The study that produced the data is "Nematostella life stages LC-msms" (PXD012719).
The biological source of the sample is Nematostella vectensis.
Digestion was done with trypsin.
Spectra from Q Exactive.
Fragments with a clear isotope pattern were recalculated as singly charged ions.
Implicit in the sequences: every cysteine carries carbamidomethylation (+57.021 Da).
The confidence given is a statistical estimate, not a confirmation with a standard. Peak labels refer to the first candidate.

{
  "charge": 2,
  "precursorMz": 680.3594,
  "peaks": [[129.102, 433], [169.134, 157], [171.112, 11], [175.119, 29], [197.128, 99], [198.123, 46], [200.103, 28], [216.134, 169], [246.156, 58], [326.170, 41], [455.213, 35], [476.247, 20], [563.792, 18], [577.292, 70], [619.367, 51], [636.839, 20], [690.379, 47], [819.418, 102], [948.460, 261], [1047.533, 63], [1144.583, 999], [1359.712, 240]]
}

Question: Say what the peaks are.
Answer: y1 = 175.119, y2 = 246.156, y4 = 476.247, y5 = 577.292, y6 = 690.379, y7 = 819.418, y8 = 948.460, y9 = 1047.533, y10 = 1144.583, y11^2 = 636.839, b2 = 216.134, y10-H2O^2 = 563.792, b2-H2O = 198.123, precursor = 1359.712, internal PV-CO = 169.134, internal PV = 197.128, internal PVE = 326.170, internal PVEE = 455.213

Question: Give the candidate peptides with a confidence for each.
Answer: SKPVEELTTEAR - 99%

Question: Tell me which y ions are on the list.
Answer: y1, y2, y4, y5, y6, y7, y8, y9, y10 and y11.

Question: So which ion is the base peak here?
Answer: That peak, m/z 1144.583, is y10: the last 10 residues (PVEELTTEAR), charge 1+.